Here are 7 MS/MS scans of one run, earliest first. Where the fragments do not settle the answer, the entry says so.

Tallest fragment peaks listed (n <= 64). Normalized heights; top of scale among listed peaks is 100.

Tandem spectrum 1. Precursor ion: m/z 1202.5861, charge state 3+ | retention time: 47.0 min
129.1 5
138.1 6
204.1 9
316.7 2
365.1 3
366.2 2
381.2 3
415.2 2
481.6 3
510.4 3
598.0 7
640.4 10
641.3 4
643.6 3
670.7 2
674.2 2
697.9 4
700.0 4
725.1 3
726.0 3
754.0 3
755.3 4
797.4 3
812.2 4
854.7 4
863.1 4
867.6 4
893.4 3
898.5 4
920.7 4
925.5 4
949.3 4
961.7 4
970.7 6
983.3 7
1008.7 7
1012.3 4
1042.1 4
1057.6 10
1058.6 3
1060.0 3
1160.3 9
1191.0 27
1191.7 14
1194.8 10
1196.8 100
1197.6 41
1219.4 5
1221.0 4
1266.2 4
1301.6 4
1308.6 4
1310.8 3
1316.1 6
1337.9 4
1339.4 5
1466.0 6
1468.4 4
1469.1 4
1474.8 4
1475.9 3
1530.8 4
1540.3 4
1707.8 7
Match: QPTAEGSGSDTHSVESLTAQN[Deamidated]LSLHSGTATPPLTGR (outside chance, 30%); alternatively QPTAEGSGSDTHSVESLTAQ[Deamidated]NLSLHSGTATPPLTGR (outside chance, 20%); alternatively QPTAEGSGSDTHSVESLTAQNLSLHSGTATPPLTGR via the M+1 peak (outside chance, 15%)
Identified fragments, assuming the first: [(381.2, "b(4)-NH3+"), (598.0, "y(12)++"), (640.4, "y(6)+"), (641.3, "y(6)+ isotope"), (697.9, "y(14)++"), (797.4, "b(9)-H2O+"), (970.7, "y(10)+"), (1057.6, "y(11)+"), (1058.6, "y(11)+ isotope"), (1160.3, "y(35)+++"), (1194.8, "y(12)+"), (1196.8, "prec-H2O+++"), (1468.4, "y(29)++"), (1540.3, "y(31)++")]

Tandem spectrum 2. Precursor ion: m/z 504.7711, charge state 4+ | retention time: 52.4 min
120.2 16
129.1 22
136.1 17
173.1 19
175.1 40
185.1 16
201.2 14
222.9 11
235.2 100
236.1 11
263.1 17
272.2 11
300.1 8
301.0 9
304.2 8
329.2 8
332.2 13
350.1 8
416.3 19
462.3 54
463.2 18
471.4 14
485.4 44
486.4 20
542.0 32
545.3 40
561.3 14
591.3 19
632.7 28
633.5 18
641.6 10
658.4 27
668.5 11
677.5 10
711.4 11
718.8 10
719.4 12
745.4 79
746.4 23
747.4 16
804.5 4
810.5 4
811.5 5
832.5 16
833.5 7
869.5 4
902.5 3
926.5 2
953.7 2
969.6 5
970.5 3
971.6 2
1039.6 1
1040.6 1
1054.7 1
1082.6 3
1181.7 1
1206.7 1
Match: RSFQEALHLVTATVGTER via the M+1 peak (secure, 99%)
Calculated mass: 2014.0596 Da
Identified fragments: [(120.2, "imm(F)"), (129.1, "a(1)+"), (175.1, "y(1)+"), (304.2, "y(2)+"), (462.3, "y(4)+"), (463.2, "y(4)+ isotope"), (485.4, "b(8)++"), (542.0, "b(9)++"), (561.3, "y(5)+"), (591.3, "b(10)++"), (668.5, "b(12)-H2O++"), (677.5, "b(12)++"), (719.4, "b(6)+"), (832.5, "b(7)+"), (833.5, "b(7)+ isotope"), (969.6, "b(8)+"), (970.5, "b(8)+ isotope"), (1082.6, "b(9)+"), (1181.7, "b(10)+")]

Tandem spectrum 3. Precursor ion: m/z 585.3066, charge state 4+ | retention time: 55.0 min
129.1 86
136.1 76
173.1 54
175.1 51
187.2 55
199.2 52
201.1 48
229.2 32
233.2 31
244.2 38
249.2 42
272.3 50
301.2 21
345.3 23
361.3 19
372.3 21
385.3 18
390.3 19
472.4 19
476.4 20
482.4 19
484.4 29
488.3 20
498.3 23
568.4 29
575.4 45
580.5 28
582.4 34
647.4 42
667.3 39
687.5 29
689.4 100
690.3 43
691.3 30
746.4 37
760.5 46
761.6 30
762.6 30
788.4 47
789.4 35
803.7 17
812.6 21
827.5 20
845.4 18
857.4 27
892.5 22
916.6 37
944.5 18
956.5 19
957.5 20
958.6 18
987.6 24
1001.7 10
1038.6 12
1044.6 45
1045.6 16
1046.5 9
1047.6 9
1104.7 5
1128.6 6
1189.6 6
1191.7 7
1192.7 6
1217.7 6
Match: MRTSVNVVGDSFGAGIVYHLSK via the M+1 peak (secure, 99%)
Calculated mass: 2336.1947 Da
Identified fragments: [(129.1, "y(1)-H2O+"), (136.1, "imm(Y)"), (345.3, "b(6)++"), (361.3, "a(3)+"), (476.4, "b(4)+"), (484.4, "y(4)+"), (575.4, "b(5)+"), (647.4, "y(5)+"), (689.4, "b(6)+"), (690.3, "b(6)+ isotope"), (746.4, "y(6)+"), (788.4, "b(7)+"), (916.6, "y(8)+"), (944.5, "b(9)+"), (987.6, "y(9)+"), (1044.6, "y(10)+"), (1045.6, "y(10)+ isotope"), (1128.6, "b(11)-H2O+"), (1191.7, "y(11)+"), (1192.7, "y(11)+ isotope")]

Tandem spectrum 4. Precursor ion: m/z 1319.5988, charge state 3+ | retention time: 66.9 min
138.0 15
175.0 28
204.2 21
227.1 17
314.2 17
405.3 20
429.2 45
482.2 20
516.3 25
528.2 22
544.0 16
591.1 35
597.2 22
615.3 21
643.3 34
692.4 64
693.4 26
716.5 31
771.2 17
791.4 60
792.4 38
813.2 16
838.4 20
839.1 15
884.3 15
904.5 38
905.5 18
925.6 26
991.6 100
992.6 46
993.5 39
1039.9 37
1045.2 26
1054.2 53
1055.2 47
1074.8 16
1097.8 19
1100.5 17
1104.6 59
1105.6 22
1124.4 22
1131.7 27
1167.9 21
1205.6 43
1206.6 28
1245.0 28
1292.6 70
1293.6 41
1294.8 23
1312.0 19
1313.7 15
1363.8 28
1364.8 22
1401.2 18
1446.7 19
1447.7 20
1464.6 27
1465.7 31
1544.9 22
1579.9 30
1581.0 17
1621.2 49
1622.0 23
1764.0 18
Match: TDEGPDTPSYNRDNSISPESDVDTASTISLVTGETER via the M+1 peak (favoured, 80%); alternatively TDEGPDTPSYNRDN[Deamidated]SISPESDVDTASTISLVTGETER (outside chance, 10%); alternatively TDEGPDTPSYN[Deamidated]RDNSISPESDVDTASTISLVTGETER (outside chance, 10%)
Identified fragments, assuming the first: [(175.0, "y(1)+"), (405.3, "y(3)+"), (482.2, "b(5)-H2O+"), (516.3, "y(4)-H2O+"), (591.1, "y(5)+"), (597.2, "b(6)-H2O+"), (615.3, "b(6)+"), (692.4, "y(6)+"), (693.4, "y(6)+ isotope"), (716.5, "b(7)+"), (791.4, "y(7)+"), (792.4, "y(7)+ isotope"), (813.2, "b(8)+"), (904.5, "y(8)+"), (905.5, "y(8)+ isotope"), (925.6, "b(17)++"), (991.6, "y(9)+"), (992.6, "y(9)+ isotope"), (1054.2, "y(20)++"), (1097.8, "y(21)++"), (1104.6, "y(10)+"), (1105.6, "y(10)+ isotope"), (1205.6, "y(11)+"), (1206.6, "y(11)+ isotope"), (1292.6, "y(12)+"), (1293.6, "y(12)+ isotope"), (1312.0, "y(25)++"), (1313.7, "prec-H2O+++"), (1363.8, "y(13)+"), (1364.8, "y(13)+ isotope"), (1446.7, "y(14)-H2O+"), (1464.6, "y(14)+"), (1579.9, "y(15)+"), (1581.0, "y(15)+ isotope"), (1621.2, "y(30)++")]

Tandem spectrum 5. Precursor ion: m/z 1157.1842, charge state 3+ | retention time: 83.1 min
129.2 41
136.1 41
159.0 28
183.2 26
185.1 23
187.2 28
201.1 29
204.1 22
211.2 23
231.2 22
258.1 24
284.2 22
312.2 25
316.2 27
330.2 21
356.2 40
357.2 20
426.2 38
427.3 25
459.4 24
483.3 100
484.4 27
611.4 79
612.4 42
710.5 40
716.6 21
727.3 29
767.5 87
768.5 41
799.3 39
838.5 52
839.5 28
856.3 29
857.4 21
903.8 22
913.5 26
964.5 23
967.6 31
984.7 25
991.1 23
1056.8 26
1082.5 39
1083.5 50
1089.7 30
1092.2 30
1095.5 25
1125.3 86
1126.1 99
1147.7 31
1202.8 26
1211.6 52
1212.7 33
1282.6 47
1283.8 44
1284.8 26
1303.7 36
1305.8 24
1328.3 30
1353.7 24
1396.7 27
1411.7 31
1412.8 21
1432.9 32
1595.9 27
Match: AWPEEWGGPGEQAEELAGYEAEDEAGVQGPGPR via the M+1 peak (secure, 98%)
Calculated mass: 3467.5178 Da
Identified fragments: [(136.1, "imm(Y)"), (159.0, "imm(W)"), (258.1, "b(2)+"), (312.2, "y(3)-NH3+"), (426.2, "y(4)+"), (483.3, "y(5)+"), (611.4, "y(6)+"), (612.4, "y(6)+ isotope"), (710.5, "y(7)+"), (767.5, "y(8)+"), (768.5, "y(8)+ isotope"), (799.3, "b(6)+"), (838.5, "y(9)+"), (839.5, "y(9)+ isotope"), (856.3, "b(7)+"), (913.5, "b(8)+"), (967.6, "y(10)+"), (1082.5, "y(11)+"), (1211.6, "y(12)+"), (1212.7, "y(12)+ isotope"), (1282.6, "y(13)+"), (1283.8, "y(13)+ isotope"), (1411.7, "y(14)+"), (1412.8, "y(14)+ isotope")]

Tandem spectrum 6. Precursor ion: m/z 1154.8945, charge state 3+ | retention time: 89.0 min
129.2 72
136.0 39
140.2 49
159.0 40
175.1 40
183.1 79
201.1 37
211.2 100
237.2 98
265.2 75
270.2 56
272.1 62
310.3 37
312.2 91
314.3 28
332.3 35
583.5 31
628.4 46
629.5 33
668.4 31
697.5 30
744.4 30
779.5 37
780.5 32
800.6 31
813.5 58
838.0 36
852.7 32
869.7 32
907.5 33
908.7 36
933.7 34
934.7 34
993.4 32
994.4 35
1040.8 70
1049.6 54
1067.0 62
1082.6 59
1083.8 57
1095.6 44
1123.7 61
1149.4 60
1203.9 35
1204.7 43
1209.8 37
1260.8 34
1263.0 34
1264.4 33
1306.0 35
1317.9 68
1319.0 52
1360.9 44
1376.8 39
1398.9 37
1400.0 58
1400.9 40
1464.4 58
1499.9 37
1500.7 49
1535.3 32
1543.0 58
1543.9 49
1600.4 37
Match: TYLSAEYNLETSRHEGLDIIENAVDN[Deamidated]LEPR (uncertain, 55%); alternatively TYLSAEYN[Deamidated]LETSRHEGLDIIENAVDNLEPR (outside chance, 15%); alternatively TYLSAEYNLETSRHEGLDIIEN[Deamidated]AVDNLEPR (outside chance, 10%)
Identified fragments, assuming the first: [(136.0, "imm(Y)"), (175.1, "y(1)+"), (237.2, "a(2)+"), (265.2, "b(2)+"), (272.1, "y(2)+"), (744.4, "y(6)+"), (907.5, "b(24)+++"), (933.7, "y(24)+++"), (1040.8, "b(18)++"), (1067.0, "y(28)+++"), (1204.7, "y(21)++"), (1400.0, "y(24)++"), (1464.4, "y(25)++"), (1499.9, "y(26)++")]

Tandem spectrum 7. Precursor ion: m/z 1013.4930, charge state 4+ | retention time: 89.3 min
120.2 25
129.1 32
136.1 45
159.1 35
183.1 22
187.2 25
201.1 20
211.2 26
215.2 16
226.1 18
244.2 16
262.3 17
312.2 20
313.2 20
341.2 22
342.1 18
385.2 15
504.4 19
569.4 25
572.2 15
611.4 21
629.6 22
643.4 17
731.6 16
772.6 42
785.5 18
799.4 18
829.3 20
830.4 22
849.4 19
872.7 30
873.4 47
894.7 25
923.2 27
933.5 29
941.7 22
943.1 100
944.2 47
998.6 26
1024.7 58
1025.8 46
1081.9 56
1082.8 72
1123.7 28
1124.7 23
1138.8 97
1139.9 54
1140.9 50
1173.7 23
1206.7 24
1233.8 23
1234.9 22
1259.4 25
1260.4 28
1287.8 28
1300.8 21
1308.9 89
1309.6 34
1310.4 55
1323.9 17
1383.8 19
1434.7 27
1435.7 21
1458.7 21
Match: FKDSEEISSTYFPGSVIDYPEDIGVSLDRTITPESR via the M+1 peak (probable, 90%)
Calculated mass: 4048.9430 Da
Identified fragments: [(120.2, "imm(F)"), (136.1, "imm(Y)"), (244.2, "y(2)-H2O+"), (262.3, "y(2)+"), (572.2, "y(5)-NH3+"), (772.6, "y(14)++"), (849.4, "b(7)+"), (894.7, "y(16)++"), (943.1, "y(17)++"), (1024.7, "y(18)++"), (1081.9, "y(19)++"), (1138.8, "y(20)++"), (1260.4, "y(23)++"), (1287.8, "b(11)+"), (1308.9, "y(24)++"), (1310.4, "b(23)++"), (1434.7, "b(12)+"), (1435.7, "b(12)+ isotope")]

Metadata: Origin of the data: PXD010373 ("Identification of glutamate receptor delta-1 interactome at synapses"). Organism: Mus musculus. The study maps proteins that bind the glutamate receptor delta-1 (GluD1) at developing synapses, to explain how it organises inhibitory synapses. GluD1 was immunoprecipitated from synaptic membrane fractions of postnatal day 15 mouse brains in three independent replicates, each compared with a control pull-down using total rabbit IgG. Recorded for this sample: strain: Swiss; material: brain synaptic membrane fraction; time: postnatal day 15; extract: immunoprecipitation, on-bead tryptic digest. enzyme=trypsin. The measurements used Orbitrap Fusion Lumos as the mass spectrometer and HCD for fragmentation. Low-resolution MS/MS; allow 0.5 m/z on fragment masses.